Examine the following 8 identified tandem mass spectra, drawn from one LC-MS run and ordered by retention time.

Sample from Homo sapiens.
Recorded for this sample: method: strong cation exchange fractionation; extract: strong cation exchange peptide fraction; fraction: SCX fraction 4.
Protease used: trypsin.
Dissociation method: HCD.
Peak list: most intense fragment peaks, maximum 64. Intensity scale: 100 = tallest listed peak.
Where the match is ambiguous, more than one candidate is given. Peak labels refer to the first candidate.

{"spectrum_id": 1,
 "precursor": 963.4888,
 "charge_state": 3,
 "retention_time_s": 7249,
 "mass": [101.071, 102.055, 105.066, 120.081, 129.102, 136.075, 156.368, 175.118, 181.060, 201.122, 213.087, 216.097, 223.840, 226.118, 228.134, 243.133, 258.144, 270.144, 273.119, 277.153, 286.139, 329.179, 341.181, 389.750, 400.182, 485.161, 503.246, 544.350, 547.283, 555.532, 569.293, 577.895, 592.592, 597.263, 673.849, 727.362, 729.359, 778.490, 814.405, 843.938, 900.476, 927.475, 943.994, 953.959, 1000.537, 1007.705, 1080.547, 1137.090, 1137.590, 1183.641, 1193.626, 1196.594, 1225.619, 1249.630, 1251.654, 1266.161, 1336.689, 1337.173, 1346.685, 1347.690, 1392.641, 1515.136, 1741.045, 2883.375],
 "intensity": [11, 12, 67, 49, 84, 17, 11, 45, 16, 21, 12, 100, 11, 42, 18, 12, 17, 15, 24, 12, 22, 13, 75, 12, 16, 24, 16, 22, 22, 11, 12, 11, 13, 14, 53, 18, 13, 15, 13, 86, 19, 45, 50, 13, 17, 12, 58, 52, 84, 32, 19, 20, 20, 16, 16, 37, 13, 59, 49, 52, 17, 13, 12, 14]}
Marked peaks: 175.118: y1 +R, 927.475: y7, 1249.630: y10 +PPQ, 1346.685: y11 +P, 673.849: y11++, 843.938: y14++ +PDK, 900.476: y15++ +L, 943.994: y16++ +S, 1000.537: y17++ +L, 1080.547: y18++ +C(cam), 1137.090: y19++ +L, 1193.626: y20++ +I, 1336.689: y23++ +GND, 216.097: b2 +SQ, 273.119: b3 +G, 485.161: b5-NH3, 597.263: b6-H2O, 341.181: internal-PDK, 400.182: internal-GNDI, 101.071: immonium Q, 1137.590: y19++ iso1, 1347.690: y11 iso1
ID: SQGNDILC(cam)LSLPDKPPPQPQQWNVR as its M+1 isotope 90%
Molecular formula: C126H199N37O39S

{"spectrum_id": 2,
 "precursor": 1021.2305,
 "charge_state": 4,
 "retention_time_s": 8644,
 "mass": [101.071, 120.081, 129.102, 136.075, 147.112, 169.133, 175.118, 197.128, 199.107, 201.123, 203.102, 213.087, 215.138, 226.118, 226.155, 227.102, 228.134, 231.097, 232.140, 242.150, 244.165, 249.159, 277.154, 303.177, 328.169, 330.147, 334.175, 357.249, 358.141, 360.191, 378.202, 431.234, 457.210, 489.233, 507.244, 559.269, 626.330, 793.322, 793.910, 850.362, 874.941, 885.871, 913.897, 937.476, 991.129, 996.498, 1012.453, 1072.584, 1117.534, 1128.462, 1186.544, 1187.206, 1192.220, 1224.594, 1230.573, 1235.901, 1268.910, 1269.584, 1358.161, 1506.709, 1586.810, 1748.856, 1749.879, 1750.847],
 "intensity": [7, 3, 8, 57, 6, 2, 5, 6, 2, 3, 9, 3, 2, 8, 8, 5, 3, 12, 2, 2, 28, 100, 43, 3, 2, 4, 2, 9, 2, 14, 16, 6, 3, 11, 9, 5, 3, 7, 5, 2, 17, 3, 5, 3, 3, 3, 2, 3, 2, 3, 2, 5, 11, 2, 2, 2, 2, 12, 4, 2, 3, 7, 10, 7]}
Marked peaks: 147.112: y1 +K, 244.165: y2 +P, 357.249: y3 +L, 1072.584: y9, 1748.856: y15, 874.941: y15++, 1117.534: y19++, 991.129: y25+++, 1192.220: y30+++, 1268.910: y32+++ +TE, 277.154: b2 +YI, 378.202: b3 +T, 507.244: b4 +E, 129.102: y1-H2O, 226.155: y2-H2O, 360.191: b3-H2O, 489.233: b4-H2O, 249.159: a2, 197.128: internal-IT-H2O, 199.107: internal-EP-CO, 203.102: internal-TE-CO, 213.087: internal-TE-H2O, 215.138: internal-IT, 226.118: internal-QP, 227.102: internal-EP, 231.097: internal-TE, 242.150: internal-IQ, 330.147: internal-PMT, 358.141: internal-PEM, 457.210: internal-PEMV, 101.071: immonium Q, 120.081: immonium F, 136.075: immonium Y
ID: YITEPEMVFEEHEVNEDIQPMTAFESEKEIELPK as its M+1 isotope 85%; else none of these 15%
Molecular formula: C181H274N40O63S2

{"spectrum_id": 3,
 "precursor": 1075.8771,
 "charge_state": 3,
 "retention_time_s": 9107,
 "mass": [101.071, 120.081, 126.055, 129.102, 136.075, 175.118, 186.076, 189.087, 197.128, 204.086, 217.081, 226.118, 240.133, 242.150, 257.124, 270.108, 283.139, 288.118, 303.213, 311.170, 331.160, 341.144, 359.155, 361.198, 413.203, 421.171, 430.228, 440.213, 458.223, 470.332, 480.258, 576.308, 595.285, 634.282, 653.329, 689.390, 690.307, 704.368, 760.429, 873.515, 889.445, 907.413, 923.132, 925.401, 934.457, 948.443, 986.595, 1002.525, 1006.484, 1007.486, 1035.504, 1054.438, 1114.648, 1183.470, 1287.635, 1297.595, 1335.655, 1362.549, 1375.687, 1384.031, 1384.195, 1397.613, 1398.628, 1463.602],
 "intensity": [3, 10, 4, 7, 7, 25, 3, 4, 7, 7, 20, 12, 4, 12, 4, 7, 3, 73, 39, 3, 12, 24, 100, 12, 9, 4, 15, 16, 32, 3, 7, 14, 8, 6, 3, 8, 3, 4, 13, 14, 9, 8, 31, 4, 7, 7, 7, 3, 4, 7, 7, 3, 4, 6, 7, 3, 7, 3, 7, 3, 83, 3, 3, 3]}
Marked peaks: 175.118: y1 +R, 303.213: y2 +K, 576.308: y5 +SAD, 689.390: y6 +L, 760.429: y7 +A, 873.515: y8 +L, 986.595: y9 +I, 1114.648: y10 +Q, 1384.195: y24++, 217.081: b2 +SE, 288.118: b3 +A, 359.155: b4 +A, 458.223: b5 +V, 1375.687: y24-NH3++, 270.108: b3-H2O, 341.144: b4-H2O, 440.213: b5-H2O, 189.087: a2, 331.160: a4, 430.228: a5, 197.128: internal-VP, 242.150: internal-IQ, 257.124: internal-QQ, 480.258: internal-VPPW, 595.285: internal-PPWVD, 101.071: immonium Q
ID: SEAAVPPWVDTNDEETIQQQILALSADKR as its M+1 isotope 90%
Molecular formula: C139H222N38O50

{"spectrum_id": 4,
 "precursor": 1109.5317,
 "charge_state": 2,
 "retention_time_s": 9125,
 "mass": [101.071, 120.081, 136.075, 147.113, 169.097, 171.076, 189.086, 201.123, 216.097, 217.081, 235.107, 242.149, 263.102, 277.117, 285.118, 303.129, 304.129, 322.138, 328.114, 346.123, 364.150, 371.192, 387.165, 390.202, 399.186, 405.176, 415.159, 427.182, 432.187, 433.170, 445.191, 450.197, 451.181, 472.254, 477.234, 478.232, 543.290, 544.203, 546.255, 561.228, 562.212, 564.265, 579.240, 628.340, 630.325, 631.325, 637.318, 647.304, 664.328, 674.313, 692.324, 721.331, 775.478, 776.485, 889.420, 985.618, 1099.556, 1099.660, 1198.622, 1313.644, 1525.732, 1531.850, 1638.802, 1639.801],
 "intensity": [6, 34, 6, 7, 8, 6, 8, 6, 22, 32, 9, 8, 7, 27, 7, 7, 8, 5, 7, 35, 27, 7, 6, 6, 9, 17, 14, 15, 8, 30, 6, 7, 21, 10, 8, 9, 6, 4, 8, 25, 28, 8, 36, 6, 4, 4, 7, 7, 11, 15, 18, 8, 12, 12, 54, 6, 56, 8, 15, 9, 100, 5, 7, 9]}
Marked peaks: 147.113: y1 +K, 478.232: y4 +EMA, 721.331: y6 +GW, 889.420: y8 +PA, 1099.556: y10 +PL, 1198.622: y11 +V, 1313.644: y12 +D, 1525.732: y14 +PD, 1638.802: y15 +I, 216.097: b2 +QS, 303.129: b3 +S, 450.197: b4 +F, 579.240: b5 +E, 692.324: b6 +I, 201.123: y2-NH3, 285.118: b3-H2O, 432.187: b4-H2O, 433.170: b4-NH3, 561.228: b5-H2O, 562.212: b5-NH3, 674.313: b6-H2O, 101.071: a1, 664.328: a6, 169.097: internal-PA, 235.107: internal-SF, 277.117: internal-FE, 304.129: internal-SSF-H2O, 322.138: internal-SSF, 328.114: internal-PDD, 364.150: internal-SFE, 390.202: internal-FEI, 427.182: internal-PDDV, 451.181: internal-SSFE, 477.234: internal-SFEI, 637.318: internal-PDDVPL, 120.081: immonium F, 1639.801: y15 iso1
ID: QSSFEIPDDVPLPAGWEMAK as its M+1 isotope 90%
Molecular formula: C100H149N23O32S

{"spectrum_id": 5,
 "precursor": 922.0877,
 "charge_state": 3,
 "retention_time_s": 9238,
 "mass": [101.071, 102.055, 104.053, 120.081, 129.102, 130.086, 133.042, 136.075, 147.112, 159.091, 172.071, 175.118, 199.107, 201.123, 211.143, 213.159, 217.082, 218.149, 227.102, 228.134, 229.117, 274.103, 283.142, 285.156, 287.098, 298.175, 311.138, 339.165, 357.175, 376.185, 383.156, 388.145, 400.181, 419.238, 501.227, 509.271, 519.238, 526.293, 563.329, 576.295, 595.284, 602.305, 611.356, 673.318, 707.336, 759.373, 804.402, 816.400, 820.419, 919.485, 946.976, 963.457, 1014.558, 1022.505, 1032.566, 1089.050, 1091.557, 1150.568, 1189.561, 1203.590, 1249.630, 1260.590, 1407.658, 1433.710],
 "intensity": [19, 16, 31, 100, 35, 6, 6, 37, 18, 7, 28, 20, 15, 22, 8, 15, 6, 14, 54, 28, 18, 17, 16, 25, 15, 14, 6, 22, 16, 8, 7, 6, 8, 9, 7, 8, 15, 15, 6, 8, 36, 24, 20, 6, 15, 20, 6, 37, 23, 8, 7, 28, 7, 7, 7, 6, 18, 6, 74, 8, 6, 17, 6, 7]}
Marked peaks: 175.118: y1 +R, 419.238: y3 +PF, 759.373: y6 +PEN, 816.400: y7 +G, 963.457: y8 +F, 1189.561: y10 +PE, 595.284: y10++, 1260.590: y11 +A, 1407.658: y12 +F, 229.117: b2 +EV, 357.175: b3 +Q, 339.165: b3-H2O, 102.055: a1, 201.123: a2, 199.107: internal-PT, 227.102: internal-PE, 228.134: internal-VQ, 101.071: immonium Q, 104.053: immonium M, 120.081: immonium F, 136.075: immonium Y
ID: EVQYNPTYETMFAPEFGPENPFR as its M+1 isotope 90%
Molecular formula: C127H175N29O39S

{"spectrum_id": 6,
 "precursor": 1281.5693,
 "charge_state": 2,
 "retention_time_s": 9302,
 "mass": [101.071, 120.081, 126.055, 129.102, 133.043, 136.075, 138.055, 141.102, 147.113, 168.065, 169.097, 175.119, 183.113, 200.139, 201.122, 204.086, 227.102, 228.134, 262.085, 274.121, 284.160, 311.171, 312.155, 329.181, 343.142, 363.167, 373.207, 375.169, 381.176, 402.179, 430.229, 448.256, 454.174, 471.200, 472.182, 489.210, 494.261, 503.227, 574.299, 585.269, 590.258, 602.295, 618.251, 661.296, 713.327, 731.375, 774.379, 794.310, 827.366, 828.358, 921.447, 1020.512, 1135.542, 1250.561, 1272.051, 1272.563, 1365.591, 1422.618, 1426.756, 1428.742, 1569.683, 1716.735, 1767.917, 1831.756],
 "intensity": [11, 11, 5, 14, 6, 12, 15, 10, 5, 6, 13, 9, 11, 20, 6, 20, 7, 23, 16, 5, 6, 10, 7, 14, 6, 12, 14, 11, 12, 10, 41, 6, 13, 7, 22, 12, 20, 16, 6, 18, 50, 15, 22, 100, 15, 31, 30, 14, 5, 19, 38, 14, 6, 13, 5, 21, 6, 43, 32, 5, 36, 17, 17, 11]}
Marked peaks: 147.113: y1 +K, 373.207: y3 +PE, 430.229: y4 +G, 590.258: y5 +C(cam), 661.296: y6 +A, 774.379: y7 +I, 921.447: y8 +F, 1020.512: y9 +V, 1135.542: y10 +D, 1250.561: y11 +D, 1365.591: y12 +D, 1422.618: y13 +G, 1569.683: y14 +F, 228.134: b2 +QV, 329.181: b3 +T, 489.210: b4 +C(cam), 602.295: b5 +L, 129.102: y1-H2O, 311.171: b3-H2O, 312.155: b3-NH3, 471.200: b4-H2O, 472.182: b4-NH3, 585.269: b5-NH3, 713.327: b6-NH3, 827.366: b7-H2O, 828.358: b7-NH3, 101.071: a1, 200.139: a2, 574.299: a5, 1272.051: parent-H2O++, 1272.563: parent-NH3++, 183.113: internal-VT-H2O, 201.122: internal-VT, 227.102: internal-PE, 262.085: internal-TC(cam), 274.121: internal-C(cam)L, 375.169: internal-TC(cam)L, 402.179: internal-C(cam)LQ, 503.227: internal-TC(cam)LQ, 120.081: immonium F, 133.043: immonium C(cam)
ID: QVTC(cam)LQDFFGDDDVFIAC(cam)GPEK as its M+1 isotope 90%
Molecular formula: C112H165N27O38S2

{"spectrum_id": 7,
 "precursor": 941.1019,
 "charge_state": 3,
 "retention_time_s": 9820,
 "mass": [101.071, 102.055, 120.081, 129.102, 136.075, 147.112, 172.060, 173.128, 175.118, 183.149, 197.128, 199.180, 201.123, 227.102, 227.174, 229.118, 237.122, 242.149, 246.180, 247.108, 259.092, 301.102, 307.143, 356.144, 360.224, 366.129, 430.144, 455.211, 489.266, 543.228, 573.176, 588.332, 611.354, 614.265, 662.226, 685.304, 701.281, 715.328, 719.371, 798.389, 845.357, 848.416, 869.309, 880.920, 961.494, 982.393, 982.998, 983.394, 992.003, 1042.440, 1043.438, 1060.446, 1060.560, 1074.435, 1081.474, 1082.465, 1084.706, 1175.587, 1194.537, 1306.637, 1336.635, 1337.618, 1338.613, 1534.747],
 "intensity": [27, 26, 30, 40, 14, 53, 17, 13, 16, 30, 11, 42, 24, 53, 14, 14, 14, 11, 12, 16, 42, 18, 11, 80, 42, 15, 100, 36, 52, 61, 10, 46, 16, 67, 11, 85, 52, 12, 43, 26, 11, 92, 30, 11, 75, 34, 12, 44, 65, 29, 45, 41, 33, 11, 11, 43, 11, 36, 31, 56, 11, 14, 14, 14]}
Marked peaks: 147.112: y1 +K, 246.180: y2 +V, 360.224: y3 +N, 489.266: y4 +E, 588.332: y5 +V, 719.371: y6 +M, 848.416: y7 +E, 961.494: y8 +L, 1060.560: y9 +V, 1175.587: y10 +D, 1306.637: y11 +M, 1534.747: y13 +EV, 880.920: y15++ +PE, 845.357: b7, 1060.446: b9 +SQ, 129.102: y1-H2O, 1337.618: y23-NH3++, 1042.440: b9-H2O, 1043.438: b9-NH3, 102.055: a1, 356.144: internal-PEE, 455.211: internal-PEEV, 701.281: internal-PEEVMD, 101.071: immonium Q
ID: ESEKQQDSQPEEVMDVLEMVENVK as its M+1 isotope 90%
Molecular formula: C116H190N30O47S2

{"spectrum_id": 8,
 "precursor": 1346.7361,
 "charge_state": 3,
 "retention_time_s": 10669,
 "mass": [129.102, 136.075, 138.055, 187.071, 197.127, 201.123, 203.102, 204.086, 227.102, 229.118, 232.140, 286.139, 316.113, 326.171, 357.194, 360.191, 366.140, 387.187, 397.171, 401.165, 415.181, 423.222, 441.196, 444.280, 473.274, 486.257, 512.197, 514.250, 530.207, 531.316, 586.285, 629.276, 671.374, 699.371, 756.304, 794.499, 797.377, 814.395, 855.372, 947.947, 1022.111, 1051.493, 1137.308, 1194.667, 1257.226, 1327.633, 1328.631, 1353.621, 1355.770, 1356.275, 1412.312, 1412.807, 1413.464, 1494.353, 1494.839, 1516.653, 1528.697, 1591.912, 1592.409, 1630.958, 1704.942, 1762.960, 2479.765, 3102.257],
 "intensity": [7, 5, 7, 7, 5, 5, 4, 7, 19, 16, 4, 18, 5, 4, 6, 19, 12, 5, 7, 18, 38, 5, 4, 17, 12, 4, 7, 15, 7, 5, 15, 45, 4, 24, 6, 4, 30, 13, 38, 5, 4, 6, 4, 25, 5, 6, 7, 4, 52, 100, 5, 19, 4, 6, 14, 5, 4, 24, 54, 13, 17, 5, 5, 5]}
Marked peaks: 444.280: y4, 531.316: y5 +S, 1194.667: y11, 1630.958: y15, 1355.770: y25++, 1412.312: y26++ +I, 1591.912: y29++ +PVY, 1704.942: y31++ +PE, 229.118: b2 +VE, 286.139: b3 +G, 415.181: b4 +E, 514.250: b5 +V, 629.276: b6 +D, 855.372: b8 +PE, 1051.493: b10 +PV, 1327.633: b12 +YI, 129.102: y1-H2O, 397.171: b4-H2O, 201.123: a2, 387.187: a4, 486.257: a5, 187.071: internal-EG, 197.127: internal-PV, 227.102: internal-PE, 316.113: internal-EGE, 326.171: internal-EPV, 357.194: internal-PMK, 360.191: internal-PVY, 401.165: internal-GEVD, 423.222: internal-PEPV, 441.196: internal-EVDP, 473.274: internal-PVYI, 586.285: internal-PEPVY, 671.374: internal-PVYIPT, 699.371: internal-PEPVYI, 136.075: immonium Y, 1328.631: b12 iso1, 1356.275: y25++ iso1, 1412.807: y26++ iso1, 1592.409: y29++ iso1
ID: VEGEVDPEPVYIPTPSVIEPMKPLLLPQPEVLSPTVK as its M+1 isotope 90%
Molecular formula: C187H302N40O56S